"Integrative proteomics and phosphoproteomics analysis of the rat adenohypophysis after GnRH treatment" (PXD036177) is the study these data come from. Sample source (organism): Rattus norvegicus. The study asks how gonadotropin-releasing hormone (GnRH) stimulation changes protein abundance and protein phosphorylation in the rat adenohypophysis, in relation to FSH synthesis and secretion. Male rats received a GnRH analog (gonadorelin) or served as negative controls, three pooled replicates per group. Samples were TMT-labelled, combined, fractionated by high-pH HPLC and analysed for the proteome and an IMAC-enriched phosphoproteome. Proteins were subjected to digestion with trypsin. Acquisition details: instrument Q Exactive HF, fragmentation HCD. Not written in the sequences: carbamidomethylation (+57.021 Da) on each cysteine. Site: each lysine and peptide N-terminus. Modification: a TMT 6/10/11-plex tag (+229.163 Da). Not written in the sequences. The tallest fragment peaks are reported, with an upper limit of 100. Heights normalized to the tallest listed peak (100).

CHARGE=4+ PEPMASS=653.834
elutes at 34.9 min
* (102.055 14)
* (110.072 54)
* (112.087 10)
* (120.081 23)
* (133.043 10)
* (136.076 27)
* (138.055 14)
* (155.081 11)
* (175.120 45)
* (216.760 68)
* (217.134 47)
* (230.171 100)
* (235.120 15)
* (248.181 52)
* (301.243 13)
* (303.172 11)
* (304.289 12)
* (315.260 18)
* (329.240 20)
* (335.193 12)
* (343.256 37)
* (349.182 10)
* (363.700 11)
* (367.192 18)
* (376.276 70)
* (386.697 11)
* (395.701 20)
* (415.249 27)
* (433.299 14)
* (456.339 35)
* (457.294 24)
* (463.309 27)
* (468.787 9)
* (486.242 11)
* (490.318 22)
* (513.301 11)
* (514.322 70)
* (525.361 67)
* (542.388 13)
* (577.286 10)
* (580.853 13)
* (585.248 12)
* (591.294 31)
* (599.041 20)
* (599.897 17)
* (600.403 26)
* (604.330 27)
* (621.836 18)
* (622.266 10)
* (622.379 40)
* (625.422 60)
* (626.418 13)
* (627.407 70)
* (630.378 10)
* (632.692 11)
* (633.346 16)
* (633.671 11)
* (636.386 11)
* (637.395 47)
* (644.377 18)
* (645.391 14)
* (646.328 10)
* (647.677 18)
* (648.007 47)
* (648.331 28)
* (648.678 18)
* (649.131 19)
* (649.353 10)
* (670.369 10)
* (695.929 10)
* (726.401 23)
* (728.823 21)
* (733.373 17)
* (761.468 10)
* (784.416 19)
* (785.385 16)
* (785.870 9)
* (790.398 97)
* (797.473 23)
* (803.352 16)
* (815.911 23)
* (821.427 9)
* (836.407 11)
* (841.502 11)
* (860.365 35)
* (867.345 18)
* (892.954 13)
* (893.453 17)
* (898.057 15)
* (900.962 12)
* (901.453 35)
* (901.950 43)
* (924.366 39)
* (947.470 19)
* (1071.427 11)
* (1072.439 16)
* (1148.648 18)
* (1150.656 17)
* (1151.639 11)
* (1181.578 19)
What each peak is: 110.072 [immonium H]; 112.087 [immonium R-NH3]; 133.043 [immonium C(cam)]; 136.076 [immonium Y]; 175.120 [y1]; 230.171 [cleaved tag]; 349.182 [y3]; 415.249 [b2]; 486.242 [y4]; 514.322 [b3]; 591.294 [y10^2]; 627.407 [b4]; 670.369 [y6]; 728.823 [y12^2]; 733.373 [y19^3]; 784.416 [y7]; 841.502 [b6]; 947.470 [y8]; 1181.578 [y10]
Peptide: NAVIVDTTICDPHYNLAHSSR (confident)
Modifications: only the fixed ones | Formula: C109[13C]4H179N32[15N]O36S | Matched intensity: 24% | Bonds covered: 12 of 20 | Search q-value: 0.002 | From protein: General transcription factor 3C polypeptide 1 (Gtf3c1, Q63505) | Residues: 994-1014